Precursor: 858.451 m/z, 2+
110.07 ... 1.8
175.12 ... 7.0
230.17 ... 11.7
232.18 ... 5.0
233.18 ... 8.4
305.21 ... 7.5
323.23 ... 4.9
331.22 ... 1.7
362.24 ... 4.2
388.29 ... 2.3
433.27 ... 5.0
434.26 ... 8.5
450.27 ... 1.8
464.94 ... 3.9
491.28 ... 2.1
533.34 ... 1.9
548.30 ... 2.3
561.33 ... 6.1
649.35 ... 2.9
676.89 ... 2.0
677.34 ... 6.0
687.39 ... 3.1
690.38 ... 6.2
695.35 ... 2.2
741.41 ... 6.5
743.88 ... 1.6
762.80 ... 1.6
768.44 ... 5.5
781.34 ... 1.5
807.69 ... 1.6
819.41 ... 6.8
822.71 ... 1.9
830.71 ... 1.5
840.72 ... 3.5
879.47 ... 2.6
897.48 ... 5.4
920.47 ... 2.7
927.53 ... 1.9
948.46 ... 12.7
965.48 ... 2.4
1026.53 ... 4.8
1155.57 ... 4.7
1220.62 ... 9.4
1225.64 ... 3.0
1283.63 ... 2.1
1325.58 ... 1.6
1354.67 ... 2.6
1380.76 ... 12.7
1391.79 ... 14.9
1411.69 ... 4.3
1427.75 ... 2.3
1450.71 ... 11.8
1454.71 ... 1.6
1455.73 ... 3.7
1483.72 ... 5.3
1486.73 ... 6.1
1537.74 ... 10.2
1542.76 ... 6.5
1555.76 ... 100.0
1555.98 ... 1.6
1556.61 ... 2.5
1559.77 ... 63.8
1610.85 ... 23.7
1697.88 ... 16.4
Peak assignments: b9 1610.85; b6 948.46; b7 1380.76; intact tag 305.21; b5 819.41; b8++ 741.41; b4 690.38; b3 561.33; y4 768.44; y5 897.48; b2 433.27; y6 1026.53; y7 1155.57; b1 362.24; a6 920.47; y9 1354.67; y5-H2O 879.47; y8 1283.63; a3 533.34
Peptide call: [TMTpro]-GAQEEEK[TMTpro]TES
Probability correct: 99%
Could also be: nothing close
Molecular formula: C59[13C]14H120N14[15N]4O28; Calculated monoisotopic mass: 1714.8871 Da; Protein: Gelsolin (GSN, A0A9F2QAA5); Protein's organism: Python bivittatus

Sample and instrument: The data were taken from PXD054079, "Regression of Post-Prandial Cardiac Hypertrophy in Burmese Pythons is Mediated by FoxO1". Species of origin: Python bivittatus. Digested with trypsin. Spectrometer: Q Exactive HF-X. The peak lists were processed by MaxQuant, which moves fragments of known charge to their 1+ m/z.